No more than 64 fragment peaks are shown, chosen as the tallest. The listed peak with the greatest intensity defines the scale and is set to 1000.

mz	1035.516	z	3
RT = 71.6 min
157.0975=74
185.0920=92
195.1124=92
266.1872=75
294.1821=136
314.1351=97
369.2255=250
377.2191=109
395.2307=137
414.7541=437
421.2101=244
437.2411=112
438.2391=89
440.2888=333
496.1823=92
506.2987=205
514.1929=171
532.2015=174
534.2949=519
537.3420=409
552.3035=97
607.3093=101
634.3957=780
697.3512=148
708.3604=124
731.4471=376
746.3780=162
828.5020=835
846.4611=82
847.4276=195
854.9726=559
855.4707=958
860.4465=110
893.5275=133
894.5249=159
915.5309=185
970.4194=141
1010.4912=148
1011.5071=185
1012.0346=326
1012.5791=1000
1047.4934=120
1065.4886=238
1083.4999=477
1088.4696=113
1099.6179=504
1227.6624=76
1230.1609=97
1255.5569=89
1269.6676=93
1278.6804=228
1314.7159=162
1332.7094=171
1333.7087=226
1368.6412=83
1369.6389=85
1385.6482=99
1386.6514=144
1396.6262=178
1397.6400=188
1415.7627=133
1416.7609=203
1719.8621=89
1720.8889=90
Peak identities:
ion	m/z
y_4	440.2888
y_5 +P	537.3420
y_6 +P	634.3957
y_7 +P	731.4471
y_8 +P	828.5020
y_8 2+	414.7541
y_9 +S	915.5309
y_10 +P	1012.5791
y_11 +S	1099.6179
y_13 +SQ	1314.7159
y_14 +T	1415.7627
y_17 2+ +PPV	854.9726
b_11	970.4194
b_12 +I	1083.4999
b_15 +PDT	1396.6262
y_17-NH3 2+	846.4611
y_25-NH3 2+	1269.6676
b_7-H2O	532.2015
b_12-H2O	1065.4886
a_15	1368.6412
int(SP-CO)	157.0975
int(SP)	185.0920
int(PP)	195.1124
int(PPV)	294.1821
int(PDT)	314.1351
int(TPPV)	395.2307
int(PPPE)	421.2101
int(PPEI)	437.2411
int(PPPEI)	534.2949
int(PDTPPV)	607.3093
y_17 2+ M+1	855.4707
a_15 M+1	1369.6389
b_15 M+1	1397.6400
y_14 M+1	1416.7609
Best hit: SGSGSSSPPPEIPDTPPVTSQSPSPPPPPPVK, probability 90%
Mods: none
Elemental formula: C137H214N34O48
Monoisotopic mass: 3103.5350 Da
Share of listed intensity explained: 70%
Backbone bonds with an ion: 13 of 31
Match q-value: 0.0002
Protein: Dihydrolipoamide acetyltransferase component of pyruvate dehydrogenase complex (KIW84_066128, A0A9D4WGX6)
Residues: 145-176
Species: Pisum sativum
Neutral mass: 3103.526 Da

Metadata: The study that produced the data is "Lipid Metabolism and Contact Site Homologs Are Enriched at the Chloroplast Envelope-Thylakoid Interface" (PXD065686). The sample is from Lathyrus oleraceus. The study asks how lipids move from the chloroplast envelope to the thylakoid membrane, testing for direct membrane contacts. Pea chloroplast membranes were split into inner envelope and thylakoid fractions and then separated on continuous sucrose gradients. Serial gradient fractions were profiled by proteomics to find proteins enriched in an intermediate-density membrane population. The sample: material: chloroplast membrane fraction; extract: sucrose gradient membrane fraction, in-gel tryptic digest. The sample was digested using trypsin. Measured on Orbitrap Eclipse.